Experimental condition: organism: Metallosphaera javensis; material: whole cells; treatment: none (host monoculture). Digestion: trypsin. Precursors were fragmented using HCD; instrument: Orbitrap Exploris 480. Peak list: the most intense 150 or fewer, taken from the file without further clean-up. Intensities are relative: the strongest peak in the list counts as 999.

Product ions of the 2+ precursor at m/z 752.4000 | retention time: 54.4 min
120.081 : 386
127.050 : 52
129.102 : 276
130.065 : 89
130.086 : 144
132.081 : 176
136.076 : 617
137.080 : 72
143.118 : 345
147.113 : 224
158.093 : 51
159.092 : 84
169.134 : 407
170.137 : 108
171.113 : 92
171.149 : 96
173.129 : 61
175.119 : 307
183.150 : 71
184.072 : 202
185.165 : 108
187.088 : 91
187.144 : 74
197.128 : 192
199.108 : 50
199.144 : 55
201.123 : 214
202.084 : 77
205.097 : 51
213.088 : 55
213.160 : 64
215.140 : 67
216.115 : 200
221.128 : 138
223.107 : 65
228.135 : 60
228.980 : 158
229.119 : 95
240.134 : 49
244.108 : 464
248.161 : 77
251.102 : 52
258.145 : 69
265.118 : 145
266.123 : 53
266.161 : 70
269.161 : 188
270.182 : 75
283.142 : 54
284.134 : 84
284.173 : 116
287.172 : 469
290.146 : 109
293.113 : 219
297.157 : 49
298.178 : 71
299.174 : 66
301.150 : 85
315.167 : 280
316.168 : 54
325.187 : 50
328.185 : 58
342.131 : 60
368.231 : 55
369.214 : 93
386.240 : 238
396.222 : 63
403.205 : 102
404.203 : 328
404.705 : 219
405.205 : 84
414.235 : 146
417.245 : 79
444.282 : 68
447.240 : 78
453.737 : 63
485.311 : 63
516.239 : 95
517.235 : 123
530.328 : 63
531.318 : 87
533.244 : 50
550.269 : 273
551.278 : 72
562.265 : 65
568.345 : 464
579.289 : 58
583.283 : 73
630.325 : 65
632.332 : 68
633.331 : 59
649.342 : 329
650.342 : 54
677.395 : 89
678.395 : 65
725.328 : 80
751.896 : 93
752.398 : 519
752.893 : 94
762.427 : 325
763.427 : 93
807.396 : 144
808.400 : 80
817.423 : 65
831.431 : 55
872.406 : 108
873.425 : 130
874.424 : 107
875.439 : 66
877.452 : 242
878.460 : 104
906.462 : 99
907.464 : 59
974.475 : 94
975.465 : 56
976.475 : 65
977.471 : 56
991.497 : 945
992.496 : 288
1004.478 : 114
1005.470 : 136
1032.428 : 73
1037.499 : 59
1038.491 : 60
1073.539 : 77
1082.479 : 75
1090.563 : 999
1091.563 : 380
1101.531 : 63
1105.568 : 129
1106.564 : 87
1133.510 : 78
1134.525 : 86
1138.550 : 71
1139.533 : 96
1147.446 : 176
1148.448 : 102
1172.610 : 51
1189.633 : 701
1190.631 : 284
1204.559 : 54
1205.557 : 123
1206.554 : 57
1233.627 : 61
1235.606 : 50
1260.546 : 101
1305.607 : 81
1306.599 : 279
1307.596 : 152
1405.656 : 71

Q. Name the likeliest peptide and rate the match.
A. GSGIVVNDIVFNNR (near certain, 99%)

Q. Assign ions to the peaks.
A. immonium F at 120.081; b2-H2O at 127.050; y1-NH3 at 158.093; y1 at 175.119; b3-H2O at 184.072; b3 at 202.084; int. SGI-H2O at 240.134; int. SGI at 258.145; int. GIV at 270.182; a4 at 287.172; b4-H2O at 297.157; b4 at 315.167; b4 M+1 at 316.168; int. DIV at 328.185; a5 at 386.240; b5-H2O at 396.222; y3 at 403.205; b5 at 414.235; y4-NH3 at 533.244; y4 at 550.269; y5 at 649.342; y5 M+1 at 650.342; precursor++ at 752.398; y6 at 762.427; y6 M+1 at 763.427; y7 at 877.452; y7 M+1 at 878.460; y8-NH3 at 974.475; y8 at 991.497; y8 M+1 at 992.496; y9-NH3 at 1073.539; y9 at 1090.563; y9 M+1 at 1091.563; y10-NH3 at 1172.610; y10 at 1189.633; y10 M+1 at 1190.631

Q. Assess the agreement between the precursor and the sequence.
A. +0.9 ppm, based on a calculated m/z of 752.3993.

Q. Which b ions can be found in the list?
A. b3, b4 and b5.

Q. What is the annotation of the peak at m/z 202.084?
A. mz=202.084; ion=b3; description=the first 3 residues (GSG), charge 1+

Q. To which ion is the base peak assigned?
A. m/z 1090.563 is assigned as y9, that is, the last 9 residues (VNDIVFNNR), charge 1+.